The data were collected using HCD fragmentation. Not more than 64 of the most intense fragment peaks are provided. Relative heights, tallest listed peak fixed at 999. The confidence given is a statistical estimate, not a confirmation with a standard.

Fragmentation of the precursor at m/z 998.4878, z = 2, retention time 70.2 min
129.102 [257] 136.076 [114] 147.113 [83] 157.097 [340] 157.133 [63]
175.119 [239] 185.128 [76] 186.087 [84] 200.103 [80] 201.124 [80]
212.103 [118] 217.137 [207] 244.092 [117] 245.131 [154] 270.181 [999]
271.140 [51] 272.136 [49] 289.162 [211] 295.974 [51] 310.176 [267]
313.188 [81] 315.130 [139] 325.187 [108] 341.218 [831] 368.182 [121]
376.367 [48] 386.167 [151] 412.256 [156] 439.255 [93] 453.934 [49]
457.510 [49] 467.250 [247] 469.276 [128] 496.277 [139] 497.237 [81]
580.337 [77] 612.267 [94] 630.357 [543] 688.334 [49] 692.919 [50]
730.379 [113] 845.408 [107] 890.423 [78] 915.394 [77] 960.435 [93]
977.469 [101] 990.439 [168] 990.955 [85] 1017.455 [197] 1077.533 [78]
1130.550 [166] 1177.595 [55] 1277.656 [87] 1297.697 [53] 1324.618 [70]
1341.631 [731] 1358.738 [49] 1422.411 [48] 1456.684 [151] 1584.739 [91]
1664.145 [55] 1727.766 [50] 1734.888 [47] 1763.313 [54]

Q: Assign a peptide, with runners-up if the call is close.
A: [Carbamyl]-LLAAGADPNLGDDFSSVYK (very strong)

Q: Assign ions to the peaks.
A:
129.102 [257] [a(1)] 136.076 [114] [Imm-Y] 147.113 [83] [y(1)] 157.097 [340] [b(1)] 157.133 [63] [int LA-28]
175.119 [239] [none] 185.128 [76] [int LA] 186.087 [84] [none] 200.103 [80] [int AAG] 201.124 [80] [none]
212.103 [118] [int PN] 217.137 [207] [none] 244.092 [117] [int GAD] 245.131 [154] [none] 270.181 [999] [b(2)]
271.140 [51] [int AAGA] 272.136 [49] [none] 289.162 [211] [none] 295.974 [51] [none] 310.176 [267] [y(2)]
313.188 [81] [int LAAG] 315.130 [139] [int AGAD] 325.187 [108] [int PNL] 341.218 [831] [b(3)] 368.182 [121] [none]
376.367 [48] [none] 386.167 [151] [none] 412.256 [156] [b(4)] 439.255 [93] [none] 453.934 [49] [none]
457.510 [49] [none] 467.250 [247] [none] 469.276 [128] [b(5)] 496.277 [139] [y(4)] 497.237 [81] [int PNLGD]
580.337 [77] [none] 612.267 [94] [int PNLGDD] 630.357 [543] [none] 688.334 [49] [none] 692.919 [50] [none]
730.379 [113] [y(6)] 845.408 [107] [y(7)] 890.423 [78] [none] 915.394 [77] [none] 960.435 [93] [y(8)]
977.469 [101] [none] 990.439 [168] [none] 990.955 [85] [none] 1017.455 [197] [y(9)] 1077.533 [78] [none]
1130.550 [166] [y(10)] 1177.595 [55] [none] 1277.656 [87] [none] 1297.697 [53] [none] 1324.618 [70] [y(12)-17]
1341.631 [731] [y(12)] 1358.738 [49] [none] 1422.411 [48] [none] 1456.684 [151] [none] 1584.739 [91] [y(15)]
1664.145 [55] [none] 1727.766 [50] [none] 1734.888 [47] [none] 1763.313 [54] [none]

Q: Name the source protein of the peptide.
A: Mitochondrial disaggregase (CLPB, Q9H078), residues 186 to 204.